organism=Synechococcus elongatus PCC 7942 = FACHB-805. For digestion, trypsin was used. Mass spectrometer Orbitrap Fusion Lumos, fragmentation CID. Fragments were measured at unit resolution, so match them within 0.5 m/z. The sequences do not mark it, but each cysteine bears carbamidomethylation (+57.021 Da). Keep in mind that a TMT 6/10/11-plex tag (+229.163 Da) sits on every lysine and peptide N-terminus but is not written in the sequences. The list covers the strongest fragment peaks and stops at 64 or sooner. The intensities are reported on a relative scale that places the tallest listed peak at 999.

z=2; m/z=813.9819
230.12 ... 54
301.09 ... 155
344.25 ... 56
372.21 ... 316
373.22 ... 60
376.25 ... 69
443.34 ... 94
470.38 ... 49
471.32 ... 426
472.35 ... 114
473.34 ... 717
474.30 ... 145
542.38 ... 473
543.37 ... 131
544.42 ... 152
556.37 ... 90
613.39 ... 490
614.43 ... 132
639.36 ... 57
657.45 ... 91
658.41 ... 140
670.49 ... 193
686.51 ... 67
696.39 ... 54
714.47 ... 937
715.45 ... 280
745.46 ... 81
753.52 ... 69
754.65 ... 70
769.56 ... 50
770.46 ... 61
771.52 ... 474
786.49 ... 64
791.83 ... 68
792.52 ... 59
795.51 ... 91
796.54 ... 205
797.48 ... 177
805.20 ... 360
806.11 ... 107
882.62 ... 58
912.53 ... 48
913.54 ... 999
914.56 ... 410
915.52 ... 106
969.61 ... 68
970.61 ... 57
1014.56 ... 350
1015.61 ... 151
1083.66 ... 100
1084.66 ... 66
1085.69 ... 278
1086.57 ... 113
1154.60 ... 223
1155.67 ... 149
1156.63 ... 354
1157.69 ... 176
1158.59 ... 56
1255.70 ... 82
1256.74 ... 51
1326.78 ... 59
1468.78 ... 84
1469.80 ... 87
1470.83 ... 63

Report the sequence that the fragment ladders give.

Precursor neutral mass is 1625.949 Da (m/z 813.9819, charge state 2+).

We read the y series from the C-terminus, starting from water plus a proton (19.018):
y1 376.25: +357.23 = K(+229.16)
y2 473.34: +97.09 = P
y3 544.42: +71.08 = A
y4 658.41: +113.99 = N
y5 745.46: +87.05 = S
y7 913.54: +168.08 = a gap that could be A + P
y8 1014.56: +101.02 = T
y9 1085.69: +71.13 = A
y10 1156.63: +70.94 = A
y11 1255.70: +99.07 = V
y12 1326.78: +71.08 = A
Whole peptide (MH+) minus the last y ion: 300.18 = A with the terminal +229.16

Start at 1.007 (a proton) and follow the b series from the N-terminus:
b1 301.09: +300.08 = A with the terminal +229.16
b2 372.21: +71.12 = A
b3 471.32: +99.11 = V
b4 542.38: +71.06 = A
b5 613.39: +71.01 = A
b6 714.47: +101.08 = T
b8 882.62: +168.15 = a gap that could be A + P
b9 969.61: +86.99 = S
b10 1083.66: +114.05 = N
b11 1154.60: +70.94 = A
Final b -> MH+ less water: 454.35 = a gap that could be K(+229.16) + P

Result: AAVAAT<168.15>SNAPK, incomplete where a mass is shown.

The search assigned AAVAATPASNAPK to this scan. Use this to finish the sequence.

168.15 = PA (calculated 168.090)
Whole peptide: calculated 1625.951 Da, measured 1625.949.

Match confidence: 99%
Peak assignments: 376.25 = y1; 473.34 = y2; 544.42 = y3; 658.41 = y4; 745.46 = y5; 913.54 = y7; 1014.56 = y8; 1085.69 = y9; 1156.63 = y10; 1255.70 = y11; 1326.78 = y12; 301.09 = b1; 372.21 = b2; 471.32 = b3; 542.38 = b4; 613.39 = b5; 714.47 = b6; 882.62 = b8; 969.61 = b9; 1083.66 = b10; 1154.60 = b11; 696.39 = b6-H2O; 344.25 = a2; 443.34 = a3; 686.51 = a6; 805.20 = precursor-H2O²⁺; 373.22 = b2 iso1; 472.35 = b3 iso1; 474.30 = y2 iso1; 543.37 = b4 iso1; 614.43 = b5 iso1; 715.45 = b6 iso1; 914.56 = y7 iso1; 1015.61 = y8 iso1; 1084.66 = b10 iso1; 1086.57 = y9 iso1; 1155.67 = b11 iso1; 1157.69 = y10 iso1; 1256.74 = y11 iso1